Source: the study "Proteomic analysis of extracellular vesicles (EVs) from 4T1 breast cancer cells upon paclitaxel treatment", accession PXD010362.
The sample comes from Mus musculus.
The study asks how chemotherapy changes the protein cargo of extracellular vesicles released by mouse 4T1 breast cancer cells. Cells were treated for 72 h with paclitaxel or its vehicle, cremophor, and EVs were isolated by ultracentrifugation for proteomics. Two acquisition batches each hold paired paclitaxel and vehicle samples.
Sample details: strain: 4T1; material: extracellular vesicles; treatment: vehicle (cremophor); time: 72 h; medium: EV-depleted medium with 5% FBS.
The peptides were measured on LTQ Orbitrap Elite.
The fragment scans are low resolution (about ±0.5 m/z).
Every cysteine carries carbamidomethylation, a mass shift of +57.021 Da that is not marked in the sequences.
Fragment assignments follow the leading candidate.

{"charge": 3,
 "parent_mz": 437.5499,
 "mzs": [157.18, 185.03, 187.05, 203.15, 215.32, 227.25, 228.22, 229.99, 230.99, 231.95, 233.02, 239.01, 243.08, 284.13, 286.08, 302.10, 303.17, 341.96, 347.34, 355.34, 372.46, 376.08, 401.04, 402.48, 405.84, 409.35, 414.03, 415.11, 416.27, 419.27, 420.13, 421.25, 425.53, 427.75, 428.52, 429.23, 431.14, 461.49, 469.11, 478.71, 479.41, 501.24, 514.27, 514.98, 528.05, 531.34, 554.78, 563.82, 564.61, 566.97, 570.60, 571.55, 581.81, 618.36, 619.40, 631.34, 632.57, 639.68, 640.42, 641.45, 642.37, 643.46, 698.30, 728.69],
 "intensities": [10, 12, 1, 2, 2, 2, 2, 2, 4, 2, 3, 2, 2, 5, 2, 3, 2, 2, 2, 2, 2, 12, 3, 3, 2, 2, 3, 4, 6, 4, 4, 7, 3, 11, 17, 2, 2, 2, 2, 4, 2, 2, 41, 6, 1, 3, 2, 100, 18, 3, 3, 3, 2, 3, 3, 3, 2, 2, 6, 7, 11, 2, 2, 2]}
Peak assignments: 416.27 [y3 +LRK], 514.27 [y8++], 284.13 [b2 +[Acetyl]-QI]
ID: [Acetyl]-QITVDS[Phospho]ELRK (confidence 0.50); else [Acetyl]-QIT[Phospho]VDSELRK (confidence 0.35)
Too few site-determining ions to place the modification firmly.
Protein match: Dystrophin (Dmd, P11531)
Location: 715-724
Protein's organism: Mus musculus
Neutral mass: 1309.628 Da